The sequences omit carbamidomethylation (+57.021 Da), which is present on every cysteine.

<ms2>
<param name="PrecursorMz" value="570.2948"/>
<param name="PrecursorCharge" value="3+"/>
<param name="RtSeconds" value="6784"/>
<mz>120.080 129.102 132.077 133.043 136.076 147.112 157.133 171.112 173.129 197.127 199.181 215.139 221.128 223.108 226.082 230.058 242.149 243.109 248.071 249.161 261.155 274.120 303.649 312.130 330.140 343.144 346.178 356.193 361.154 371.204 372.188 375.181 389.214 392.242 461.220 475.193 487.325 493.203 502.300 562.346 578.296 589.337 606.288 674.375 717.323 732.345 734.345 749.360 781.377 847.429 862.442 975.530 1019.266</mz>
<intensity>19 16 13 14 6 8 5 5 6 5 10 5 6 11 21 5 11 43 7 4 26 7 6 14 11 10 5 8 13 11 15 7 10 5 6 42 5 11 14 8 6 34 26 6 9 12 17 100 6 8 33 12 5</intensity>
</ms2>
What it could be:
* NQSYLQLLCSLQNK | 0.99
Modified residues: only the fixed ones
Precursor mass error: +0.7 ppm
Cleavages seen: 11 of 13
Residues the ladder does not order: N1-Q2, C9-S10
Assignments:
147.112  y1 +K
261.155  y2 +N
389.214  y3 +Q
502.300  y4 +L
749.360  y6 +CS
375.181  y6++
862.442  y7 +L
975.530  y8 +L
243.109  b2 +NQ
330.140  b3 +S
493.203  b4 +Y
606.288  b5 +L
734.345  b6 +Q
847.429  b7 +L
129.102  y1-H2O
371.204  y3-H2O
372.188  y3-NH3
226.082  b2-NH3
312.130  b3-H2O
475.193  b4-H2O
717.323  b6-NH3
578.296  a5
230.058  internal-CS-H2O
242.149  internal-LQ
248.071  internal-CS
274.120  internal-LC
343.144  internal-LCS-H2O
356.193  internal-LQN
361.154  internal-LCS
133.043  immonium C(cam)
136.076  immonium Y

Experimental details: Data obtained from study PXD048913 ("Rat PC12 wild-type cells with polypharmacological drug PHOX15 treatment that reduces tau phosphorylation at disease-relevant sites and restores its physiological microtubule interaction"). Biological source: Rattus norvegicus. The proteins were cleaved with trypsin. Spectra from Q Exactive.